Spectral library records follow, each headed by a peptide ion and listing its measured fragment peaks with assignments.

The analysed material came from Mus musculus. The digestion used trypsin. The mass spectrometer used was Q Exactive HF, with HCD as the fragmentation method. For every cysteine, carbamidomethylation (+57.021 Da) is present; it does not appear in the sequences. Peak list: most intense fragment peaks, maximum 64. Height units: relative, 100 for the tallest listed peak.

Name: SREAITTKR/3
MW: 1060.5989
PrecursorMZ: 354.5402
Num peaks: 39
74.061 14 T immonium
84.082 100 K-NH3 immonium
86.097 72 L/I immonium
86.121 7
91.058 30
92.168 7
95.949 8
101.049 8
102.056 12 E immonium
129.103 29
175.119 49 y1
208.616 13
212.118 20
253.159 22 y4++
265.159 15
285.010 81
288.204 15
303.213 12 y2
303.928 8
303.965 12
307.179 7
344.693 9
348.187 22
348.530 13 precursor-H2O+++
351.180 7
373.085 13
373.182 21 b3
384.709 10
404.264 34 y3
408.739 17
416.230 16
417.471 9
444.219 76 b4
457.728 9
466.242 63
485.270 8
505.310 51 y4
529.311 13 a5
557.307 25 b5
Conf.: 0.99

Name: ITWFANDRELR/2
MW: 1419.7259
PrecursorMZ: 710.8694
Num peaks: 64
101.071 14
110.071 34
120.081 7 F immonium
129.102 52
130.086 7
143.118 6
147.112 12
157.133 47
159.091 53 W immonium
175.119 51 y1
177.707 6
185.128 10
187.144 19 a2
199.180 10
215.138 16 b2
227.175 6
242.150 7
248.160 10
287.177 17
288.134 8 int. TW
288.202 100 y2
303.949 9
306.159 10
325.185 8
340.123 8
383.205 20 b3-H2O
399.233 6 y3-H2O
417.243 13 y3
458.240 8
568.346 7
573.346 40 y4
586.775 10
595.287 9 y9-NH3++
603.805 20 y9++
616.340 12
654.324 20 y10++
671.343 10 y5-NH3
688.356 6
688.858 10
689.357 12
701.868 15 precursor-H2O++
702.363 27 precursor-NH3++
703.356 6
785.388 11 y6-NH3
813.422 7
848.398 8 b7
856.429 29 y7-NH3
953.906 8
960.486 6
961.484 6
1003.495 32 y8-NH3
1047.569 6
1095.530 9
1105.538 21 a9
1133.536 47 b9
1146.555 6
1176.617 6
1189.576 16 y9-NH3
1218.615 12
1224.565 8
1246.610 13 b10
1247.632 19
1264.614 7
1290.620 11 y10-NH3
Conf.: 0.99